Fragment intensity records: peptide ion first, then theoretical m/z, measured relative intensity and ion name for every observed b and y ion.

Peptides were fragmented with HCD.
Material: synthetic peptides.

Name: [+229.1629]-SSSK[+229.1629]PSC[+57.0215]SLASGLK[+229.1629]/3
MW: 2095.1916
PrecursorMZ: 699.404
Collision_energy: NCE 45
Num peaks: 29
317.202 370 b1
376.276 999 y1
404.234 310 b2
424.766 310 b4++
489.360 220 y2
491.266 320 b3
516.808 90 b6++
546.381 390 y3
596.823 230 b7++
633.413 599 y4
640.339 350 b8++
696.881 160 b9++
704.450 460 y5
732.400 130 b10++
775.916 60 b11++
804.427 40 b12++
817.534 120 y6
846.990 20 y12++
848.524 200 b4
860.969 20 b13++
890.506 20 y13++
904.567 110 y7
1032.609 30 b6
1064.597 60 y8
1151.629 50 y9
1192.640 30 b7
1248.682 230 y10
1279.672 40 b8
1392.756 20 b9

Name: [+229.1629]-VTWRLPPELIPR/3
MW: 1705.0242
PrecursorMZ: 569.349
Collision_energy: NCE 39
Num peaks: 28
175.119 220 y1
272.172 200 y2
329.239 140 b1
362.721 150 y6++
385.256 50 y3
386.737 999 b4++
411.248 390 y7++
430.286 210 b2
443.279 160 b5++
491.805 40 b6++
498.340 280 y4
540.332 20 b7++
545.840 20 y9++
604.853 709 b8++
616.366 110 b3
627.382 70 y5
638.880 40 y10++
661.395 480 b9++
689.404 140 y11++
717.937 210 b10++
724.435 350 y6
766.464 30 b11++
772.467 20 b4
821.488 569 y7
885.551 10 b5
934.572 120 y8
1208.699 20 b8
1321.783 30 b9

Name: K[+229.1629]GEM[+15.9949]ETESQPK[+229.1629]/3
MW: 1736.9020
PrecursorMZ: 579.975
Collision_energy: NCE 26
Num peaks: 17
237.168 100 y2++
346.186 50 b4++
376.276 50 y1
410.707 40 b5++
461.231 130 b6++
473.328 999 y2
525.752 190 b7++
544.329 40 b3
569.268 100 b8++
601.387 70 y3
633.298 70 b9++
688.419 160 y4
691.365 30 b4
817.462 70 y5
820.407 70 b5
921.455 40 b6
1050.497 40 b7

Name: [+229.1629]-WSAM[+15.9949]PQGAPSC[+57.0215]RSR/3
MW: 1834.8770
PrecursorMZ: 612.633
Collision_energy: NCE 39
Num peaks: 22
175.119 230 y1
209.630 30 y3++
262.151 100 y2
289.645 30 y4++
381.687 400 y6++
416.250 190 b1
417.206 70 y7++
445.717 140 y8++
503.282 270 b2
509.746 30 y9++
558.272 609 y10++
574.319 999 b3
578.283 30 y4
665.315 30 y5
710.825 20 y13++
721.354 509 b4
762.368 270 y6
831.390 60 b13++
833.405 50 y7
890.426 100 y8
1003.487 20 b7
1115.537 40 y10

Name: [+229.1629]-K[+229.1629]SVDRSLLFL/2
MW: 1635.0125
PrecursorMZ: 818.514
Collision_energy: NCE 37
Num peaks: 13
279.170 280 y2
522.832 320 b5++
566.348 160 b6++
587.428 280 b1
622.890 480 b7++
674.460 80 b2
679.432 679 b8++
748.472 999 y6
752.966 480 b9++
863.499 80 y7
888.555 599 b4
962.567 40 y8
1049.599 200 y9

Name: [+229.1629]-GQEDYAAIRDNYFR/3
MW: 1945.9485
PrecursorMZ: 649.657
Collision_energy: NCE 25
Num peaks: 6
175.119 200 y1
599.294 200 y4
644.825 999 y10++
659.320 500 b4
674.838 300 b10++
886.926 100 b13++

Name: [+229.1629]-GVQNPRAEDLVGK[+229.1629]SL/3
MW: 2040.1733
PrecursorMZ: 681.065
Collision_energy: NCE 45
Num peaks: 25
132.102 40 y1
219.134 40 y2
287.192 549 b1
386.260 639 b2
441.261 160 b6++
514.319 739 b3
541.301 120 b8++
576.392 100 y3
598.815 769 b9++
628.362 999 b4
633.413 509 y4
655.357 90 b10++
704.891 40 b11++
707.417 40 y11++
725.414 70 b5
732.482 250 y5
845.566 170 y6
881.515 20 b6
960.593 50 y7
1081.595 30 b8
1089.635 20 y8
1160.672 40 y9
1196.622 160 b9
1309.706 30 b10
1465.796 30 b12

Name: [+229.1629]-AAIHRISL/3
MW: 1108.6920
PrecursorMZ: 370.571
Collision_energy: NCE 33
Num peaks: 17
110.071 310 imm(H)
132.102 80 y1
219.134 70 y2
301.207 340 b1
311.697 50 b4++
313.193 170 y5++
369.735 10 y6++
372.244 999 b2
389.748 330 b5++
446.290 20 b6++
485.328 310 b3
488.319 240 y4
489.806 70 b7++
622.387 20 b4
625.378 330 y5
738.462 20 y6
809.499 10 y7

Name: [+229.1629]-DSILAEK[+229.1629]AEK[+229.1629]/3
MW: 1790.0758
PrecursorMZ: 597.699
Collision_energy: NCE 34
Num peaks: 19
345.197 958 b1
376.276 999 y1
432.229 408 b2
467.310 754 y4++
505.318 326 y2
531.832 245 y5++
545.313 510 b3
567.350 571 y6++
576.355 754 y3
608.371 428 b7++
623.892 673 y7++
643.890 245 b8++
658.397 326 b4
680.434 224 y8++
708.411 347 b9++
723.950 632 y9++
729.434 306 b5
858.477 265 b6
1133.693 82 y6

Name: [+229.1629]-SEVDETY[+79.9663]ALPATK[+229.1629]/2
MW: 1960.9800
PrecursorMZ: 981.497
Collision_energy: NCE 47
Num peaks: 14
317.202 539 b1
376.276 440 y1
446.245 999 b2
477.323 320 y2
545.313 270 b3
548.361 110 y3
645.413 539 y4
660.340 869 b4
758.497 50 y5
789.383 300 b5
829.534 20 y6
890.430 240 b6
1133.460 60 b7
1204.497 30 b8

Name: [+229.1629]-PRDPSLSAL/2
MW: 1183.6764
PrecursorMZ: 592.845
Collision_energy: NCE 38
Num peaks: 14
132.102 330 y1
203.139 290 y2
290.171 60 y3
348.206 30 b4++
391.722 240 b5++
448.264 280 b6++
491.780 999 b7++
527.298 410 b8++
587.340 150 y6
598.351 380 b3
782.436 160 b5
895.520 140 b6
982.552 170 b7
1053.589 60 b8

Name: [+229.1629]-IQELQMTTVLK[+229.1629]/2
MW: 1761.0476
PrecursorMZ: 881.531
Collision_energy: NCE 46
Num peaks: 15
343.254 779 b1
376.276 589 y1
471.313 729 b2
489.360 340 y2
588.428 110 y3
600.355 999 b3
689.476 70 y4
713.440 420 b4
790.524 60 y5
841.498 410 b5
921.564 40 y6
972.539 100 b6
1049.623 20 y7
1073.586 40 b7
1174.634 10 b8

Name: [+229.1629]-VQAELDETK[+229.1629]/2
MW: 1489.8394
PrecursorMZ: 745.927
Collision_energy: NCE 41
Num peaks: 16
329.239 999 b1
376.276 500 y1
457.297 899 b2
477.323 460 y2
528.334 390 b3
606.366 500 y3
657.377 619 b4
721.393 220 y4
770.461 130 b5
834.477 170 y5
885.488 430 b6
963.520 90 y6
1014.531 110 b7
1034.557 110 y7
1115.578 40 b8
1162.615 60 y8

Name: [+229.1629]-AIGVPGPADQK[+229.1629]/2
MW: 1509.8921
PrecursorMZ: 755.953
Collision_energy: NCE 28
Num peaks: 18
301.207 170 b1
376.276 70 y1
394.229 10 y5++
414.291 190 b2
471.266 50 y7++
504.334 400 y2
520.801 20 y8++
570.381 999 b4
605.853 10 y10++
619.361 30 y3
724.456 30 b6
787.451 60 y5
844.473 30 y6
941.525 699 y7
1007.572 140 b9
1040.594 20 y8
1097.615 90 y9
1210.699 40 y10